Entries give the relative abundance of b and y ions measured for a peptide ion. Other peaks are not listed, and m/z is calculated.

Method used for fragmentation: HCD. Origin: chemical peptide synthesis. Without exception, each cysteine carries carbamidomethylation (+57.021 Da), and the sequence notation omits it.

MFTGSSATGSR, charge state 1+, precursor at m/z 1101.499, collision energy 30
175.12 = 999 [y(1)]
279.12 = 189 [b(2)]
319.17 = 221 [y(3)]
380.16 = 104 [b(3)]
420.22 = 158 [y(4)]
491.26 = 259 [y(5)]
524.22 = 91 [b(5)]
578.29 = 182 [y(6)]
611.25 = 101 [b(6)]
665.32 = 96 [y(7)]
682.29 = 145 [b(7)]
722.34 = 187 [y(8)]
783.33 = 145 [b(8)]
823.39 = 135 [y(9)]
840.36 = 99 [b(9)]

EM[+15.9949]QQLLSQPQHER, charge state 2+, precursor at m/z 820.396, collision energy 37
175.12 = 226 [y(1)]
277.09 = 185 [b(2)]
304.16 = 129 [y(2)]
405.14 = 93 [b(3)]
441.21 = 224 [y(7)++]
441.22 = 224 [y(3)]
533.20 = 81 [b(4)]
554.30 = 21 [y(9)++]
569.28 = 62 [y(4)]
646.29 = 48 [b(5)]
666.33 = 999 [y(5)]
759.37 = 26 [b(6)]
794.39 = 208 [y(6)]
846.40 = 19 [b(7)]
881.42 = 880 [y(7)]
994.51 = 720 [y(8)]
1107.59 = 443 [y(9)]
1235.65 = 161 [y(10)]
1363.71 = 99 [y(11)]

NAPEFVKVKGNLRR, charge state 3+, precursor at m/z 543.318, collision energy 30
175.12 = 53 [y(1)]
186.09 = 85 [b(2)]
283.14 = 14 [b(3)]
372.24 = 6 [y(6)++]
421.77 = 14 [y(7)++]
485.82 = 33 [y(8)++]
535.35 = 52 [y(9)++]
608.89 = 171 [y(10)++]
615.37 = 6 [y(5)]
673.41 = 120 [y(11)++]
721.93 = 999 [y(12)++]
757.45 = 33 [y(13)++]

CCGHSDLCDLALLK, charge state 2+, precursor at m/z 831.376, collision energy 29
147.11 = 999 [y(1)]
260.20 = 735 [y(2)]
321.07 = 226 [b(2)]
373.28 = 420 [y(3)]
378.09 = 149 [b(3)]
444.32 = 266 [y(4)]
515.15 = 340 [b(4)]
553.18 = 846 [b(9)++]
557.40 = 447 [y(5)]
602.18 = 147 [b(5)]
609.72 = 752 [b(10)++]
642.83 = 236 [y(11)++]
645.24 = 922 [b(11)++]
671.35 = 240 [y(12)++]
672.43 = 68 [y(6)]
717.21 = 180 [b(6)]
751.36 = 165 [y(13)++]
830.29 = 205 [b(7)]
832.46 = 167 [y(7)]
945.54 = 328 [y(8)]
990.32 = 54 [b(8)]
1060.57 = 360 [y(9)]
1105.35 = 404 [b(9)]
1147.60 = 719 [y(10)]
1218.43 = 243 [b(10)]
1284.66 = 64 [y(11)]
1289.47 = 570 [b(11)]
1341.68 = 198 [y(12)]
1402.55 = 384 [b(12)]

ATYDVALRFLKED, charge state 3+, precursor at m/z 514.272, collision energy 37
134.04 = 320 [y(1)]
173.09 = 828 [b(2)]
263.09 = 157 [y(2)]
391.18 = 598 [y(3)]
460.76 = 105 [y(7)++]
496.28 = 308 [y(8)++]
504.27 = 53 [y(4)]
545.82 = 479 [y(9)++]
603.33 = 650 [y(10)++]
651.33 = 76 [y(5)]
684.86 = 259 [y(11)++]
807.44 = 274 [y(6)]
920.52 = 425 [y(7)]
991.56 = 999 [y(8)]
1090.63 = 487 [y(9)]
1205.65 = 451 [y(10)]

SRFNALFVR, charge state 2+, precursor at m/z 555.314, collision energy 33
175.12 = 926 [y(1)]
244.14 = 143 [b(2)]
274.19 = 55 [y(2)]
345.19 = 49 [b(6)++]
391.21 = 26 [b(3)]
418.72 = 43 [b(7)++]
421.26 = 193 [y(3)]
505.25 = 32 [b(4)]
511.80 = 62 [y(8)++]
534.34 = 230 [y(4)]
576.29 = 225 [b(5)]
605.38 = 256 [y(5)]
689.37 = 514 [b(6)]
719.42 = 423 [y(6)]
836.44 = 832 [b(7)]
866.49 = 999 [y(7)]
935.51 = 455 [b(8)]

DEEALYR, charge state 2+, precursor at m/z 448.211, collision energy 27
175.12 = 121 [y(1)]
245.08 = 500 [b(2)]
261.66 = 9 [y(4)++]
326.18 = 2 [y(5)++]
338.18 = 279 [y(2)]
374.12 = 115 [b(3)]
445.16 = 46 [b(4)]
451.27 = 302 [y(3)]
522.30 = 656 [y(4)]
558.24 = 5 [b(5)]
651.35 = 999 [y(5)]
780.39 = 11 [y(6)]

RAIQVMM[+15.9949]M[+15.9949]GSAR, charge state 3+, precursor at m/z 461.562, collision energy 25
175.12 = 48 [y(1)]
228.15 = 15 [b(2)]
235.15 = 366 [b(4)++]
246.16 = 21 [y(2)]
269.13 = 63 [y(5)++]
284.68 = 95 [b(5)++]
333.19 = 61 [y(3)]
341.23 = 121 [b(3)]
342.64 = 293 [y(6)++]
350.20 = 111 [b(6)++]
390.21 = 381 [y(4)]
408.16 = 247 [y(7)++]
423.72 = 153 [b(7)++]
457.70 = 27 [y(8)++]
469.29 = 570 [b(4)]
497.24 = 16 [b(8)++]
537.24 = 435 [y(5)]
568.36 = 999 [b(5)]
684.28 = 587 [y(6)]
699.40 = 361 [b(6)]
815.32 = 222 [y(7)]
846.43 = 85 [b(7)]
914.39 = 24 [y(8)]